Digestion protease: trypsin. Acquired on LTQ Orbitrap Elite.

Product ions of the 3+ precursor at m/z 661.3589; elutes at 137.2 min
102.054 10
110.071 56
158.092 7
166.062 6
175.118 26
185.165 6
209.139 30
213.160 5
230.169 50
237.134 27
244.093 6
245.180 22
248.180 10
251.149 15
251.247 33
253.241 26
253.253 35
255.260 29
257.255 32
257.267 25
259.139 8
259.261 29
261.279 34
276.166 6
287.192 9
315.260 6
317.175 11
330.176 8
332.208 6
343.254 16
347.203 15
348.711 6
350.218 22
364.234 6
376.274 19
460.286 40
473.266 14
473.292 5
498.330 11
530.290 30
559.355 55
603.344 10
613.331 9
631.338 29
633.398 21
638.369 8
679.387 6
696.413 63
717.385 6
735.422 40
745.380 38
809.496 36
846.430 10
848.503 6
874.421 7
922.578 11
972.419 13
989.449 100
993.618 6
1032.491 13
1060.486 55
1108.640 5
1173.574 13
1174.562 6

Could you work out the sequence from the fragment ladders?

The precursor appears at m/z 661.3589 with charge 3+; its neutral mass is 1981.055 Da.

Stepping through the y ions from the C-terminus, beginning from water plus a proton (19.018):
y1 175.118: +156.100 = R
y2 276.166: +101.048 = T
y3 347.203: +71.037 = A
y4 460.286: +113.083 = L/I
y5 559.355: +99.069 = V
y6 696.413: +137.058 = H
y7 809.496: +113.083 = L/I
y8 922.578: +113.082 = L/I
y9 993.618: +71.040 = A
y10 1108.640: +115.022 = D
From the last y ion to the whole peptide (MH+): 873.42 = a gap (residues unknown)

b series (read from the N-terminus; start 1.007, a proton):
b1 287.192: +286.185 = G with the terminal +229.16
b2 473.266: +186.074 = W
b3 530.290: +57.024 = G
b4 631.338: +101.048 = T
b5 745.380: +114.042 = N
b6 874.421: +129.041 = E
b7 989.449: +115.028 = D
b8 1060.486: +71.037 = A
b9 1173.574: +113.088 = L/I

The peptide [+229.1629]-GWGTNEDAIIHVIATR is the match, with a theoretical mass of 1981.058 Da. The mass differences alone cannot distinguish L from I.

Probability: 99%
Assigned peaks:
  102.054 immonium E
  110.071 immonium H
  158.092 y1-NH3+
  175.118 y1+
  185.165 int VI-CO
  209.139 int HV-CO
  213.160 int VI
  230.169 whole tag
  237.134 int HV
  244.093 int NE
  251.149 int IH
  259.139 y2-NH3+
  276.166 y2+
  287.192 b1+
  330.176 y3-NH3+
  347.203 y3+
  348.711 y6++
  350.218 int IHV
  364.234 int IIH
  460.286 y4+
  473.266 b2+
  530.290 b3+
  559.355 y5+
  603.344 a4+
  613.331 b4-H2O+
  631.338 b4+
  679.387 y6-NH3+
  696.413 y6+
  717.385 a5+
  745.380 b5+
  809.496 y7+
  846.430 a6+
  874.421 b6+
  922.578 y8+
  972.419 b7-NH3+
  989.449 b7+
  993.618 y9+
  1032.491 a8+
  1060.486 b8+
  1108.640 y10+
  1173.574 b9+